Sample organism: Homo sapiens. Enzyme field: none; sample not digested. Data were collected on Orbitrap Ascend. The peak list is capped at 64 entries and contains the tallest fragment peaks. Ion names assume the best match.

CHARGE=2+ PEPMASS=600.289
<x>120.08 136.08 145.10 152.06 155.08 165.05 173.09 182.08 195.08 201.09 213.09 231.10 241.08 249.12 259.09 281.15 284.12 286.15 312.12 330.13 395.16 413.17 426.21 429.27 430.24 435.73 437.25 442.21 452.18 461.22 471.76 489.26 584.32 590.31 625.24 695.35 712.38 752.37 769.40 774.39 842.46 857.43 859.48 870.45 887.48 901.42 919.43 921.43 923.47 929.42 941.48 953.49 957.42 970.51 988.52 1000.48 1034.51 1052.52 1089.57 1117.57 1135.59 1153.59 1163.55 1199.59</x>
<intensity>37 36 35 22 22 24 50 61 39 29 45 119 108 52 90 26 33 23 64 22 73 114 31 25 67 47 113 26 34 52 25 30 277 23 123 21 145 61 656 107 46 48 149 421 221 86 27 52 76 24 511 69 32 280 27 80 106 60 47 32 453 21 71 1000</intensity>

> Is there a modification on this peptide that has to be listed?
No reportable modification.

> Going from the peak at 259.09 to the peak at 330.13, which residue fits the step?
Taking the difference yields 71.04, in agreement with alanine (A), residue mass 71.04.

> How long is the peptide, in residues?
Length: 10 residues.

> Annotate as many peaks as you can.
182.08 [y1 +Y], 281.15 [y2 +V], 437.25 [y3 +R], 584.32 [y4 +F], 712.38 [y5 +Q], 769.40 [y6 +G], 870.45 [y7 +T], 435.73 [y7++], 941.48 [y8 +A], 259.09 [b2 +EE], 330.13 [b3 +A], 919.43 [b8], 695.35 [y5-NH3], 752.37 [y6-NH3], 923.47 [y8-H2O], 1052.52 [y9-H2O], 241.08 [b2-H2O], 312.12 [b3-H2O], 413.17 [b4-H2O], 901.42 [b8-H2O], 231.10 [a2], 145.10 [int. AT-CO], 155.08 [int. AT-H2O], 173.09 [int. AT], 201.09 [int. EA], 489.26 [int. GQFR], 120.08 [immonium F], 136.08 [immonium Y]

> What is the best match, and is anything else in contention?
* EEATGQFRVY (firm, 99%)
Looks chimeric with: REKMTQIM[Oxidation]F, charge 2, m/z 600.30; its peaks: 286.15 [b2], 426.21 [y3], 774.39 [b6], 887.48 [b7], 1034.51 [b8]